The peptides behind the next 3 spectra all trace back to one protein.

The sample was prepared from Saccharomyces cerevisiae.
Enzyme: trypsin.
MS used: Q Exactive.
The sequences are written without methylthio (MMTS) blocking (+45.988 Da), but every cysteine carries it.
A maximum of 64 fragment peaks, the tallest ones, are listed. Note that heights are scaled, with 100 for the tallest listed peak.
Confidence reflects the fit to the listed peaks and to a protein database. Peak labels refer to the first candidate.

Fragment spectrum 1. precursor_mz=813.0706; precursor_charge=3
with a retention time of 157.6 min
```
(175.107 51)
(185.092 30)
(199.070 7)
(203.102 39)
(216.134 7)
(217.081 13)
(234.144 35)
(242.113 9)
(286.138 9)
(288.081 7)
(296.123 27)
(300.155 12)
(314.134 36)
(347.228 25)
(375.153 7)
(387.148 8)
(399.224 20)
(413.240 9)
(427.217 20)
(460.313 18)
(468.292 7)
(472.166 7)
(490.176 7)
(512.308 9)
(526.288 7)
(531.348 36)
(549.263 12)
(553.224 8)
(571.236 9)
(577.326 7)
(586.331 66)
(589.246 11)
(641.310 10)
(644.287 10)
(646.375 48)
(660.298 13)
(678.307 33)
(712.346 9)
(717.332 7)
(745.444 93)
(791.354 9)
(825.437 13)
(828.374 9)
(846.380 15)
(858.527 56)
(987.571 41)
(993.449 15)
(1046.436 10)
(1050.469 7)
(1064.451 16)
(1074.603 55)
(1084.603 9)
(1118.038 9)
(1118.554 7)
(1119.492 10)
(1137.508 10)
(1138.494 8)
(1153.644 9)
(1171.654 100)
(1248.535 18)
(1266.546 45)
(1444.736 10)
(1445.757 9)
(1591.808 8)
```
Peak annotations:
ion	m/z
y2	234.144
y3	347.228
y4	460.313
y5	531.348
y6	646.375
y7	745.444
y8	858.527
y9	987.571
y10	1074.603
y11	1171.654
y11++	586.331
y14	1444.736
y15	1591.808
b2	203.102
b4	375.153
b5	490.176
b6	589.246
b7	717.332
b8	846.380
b9	993.449
b10	1050.469
b11	1137.508
b12	1266.546
y2-H2O	216.134
y11-H2O	1153.644
y11-H2O++	577.326
b2-H2O	185.092
b3-H2O	242.113
b5-H2O	472.166
b6-H2O	571.236
b8-H2O	828.374
b11-H2O	1119.492
b12-H2O	1248.535
a2	175.107
int SE-H2O	199.070
int SE	217.081
int VDA	286.138
int GDD	288.081
int SEP-H2O	296.123
int DAL	300.155
int SEP	314.134
int GDDV	387.148
int IVDA	399.224
int DALL	413.240
int PSEI	427.217
int PSEIV	526.288
int PSEIVD	641.310
Best hit: TTGDDVKEFGSEPSEIVDALLSK, high

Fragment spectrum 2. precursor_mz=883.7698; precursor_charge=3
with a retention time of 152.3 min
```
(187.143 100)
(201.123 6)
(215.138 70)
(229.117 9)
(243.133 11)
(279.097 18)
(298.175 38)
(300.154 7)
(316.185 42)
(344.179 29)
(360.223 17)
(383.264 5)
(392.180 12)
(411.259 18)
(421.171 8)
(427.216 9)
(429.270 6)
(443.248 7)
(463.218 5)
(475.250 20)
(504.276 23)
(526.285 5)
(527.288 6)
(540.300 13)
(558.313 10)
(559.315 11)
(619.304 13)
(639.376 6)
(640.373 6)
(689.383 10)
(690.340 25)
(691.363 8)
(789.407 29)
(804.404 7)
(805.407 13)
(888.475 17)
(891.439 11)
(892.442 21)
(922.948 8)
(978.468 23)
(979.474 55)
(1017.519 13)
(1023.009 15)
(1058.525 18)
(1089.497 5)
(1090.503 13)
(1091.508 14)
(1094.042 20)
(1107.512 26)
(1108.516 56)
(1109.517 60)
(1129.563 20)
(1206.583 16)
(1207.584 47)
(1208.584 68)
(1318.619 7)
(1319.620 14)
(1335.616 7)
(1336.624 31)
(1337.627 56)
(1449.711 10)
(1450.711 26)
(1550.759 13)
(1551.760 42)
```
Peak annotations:
ion	m/z
y4	504.276
y5	619.304
y6	690.340
y7	789.407
y8	888.475
y9	1017.519
y16++	922.948
y18++	1023.009
y19++	1058.525
y20++	1094.042
y21++	1129.563
b2	279.097
b3	392.180
b4	463.218
b8	805.407
b21-NH3++	1108.516
int DIA	300.154
Best hit: YDIAAASLANREDELEVVADSIER, high

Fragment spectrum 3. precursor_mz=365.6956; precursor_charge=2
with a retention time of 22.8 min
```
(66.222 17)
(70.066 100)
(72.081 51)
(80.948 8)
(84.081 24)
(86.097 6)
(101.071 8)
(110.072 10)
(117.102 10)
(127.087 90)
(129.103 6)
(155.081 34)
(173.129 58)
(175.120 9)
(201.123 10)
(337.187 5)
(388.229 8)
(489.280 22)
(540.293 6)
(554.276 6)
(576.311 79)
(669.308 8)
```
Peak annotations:
ion	m/z
y1	175.120
y3	388.229
y4	489.280
y5	576.311
y6++	337.187
b2	155.081
a2	127.087
immonium P	70.066
immonium V	72.081
Best hit: GPSTNVR, high

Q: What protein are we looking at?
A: Phospholipid-transporting ATPase DNF1 (DNF1, P32660).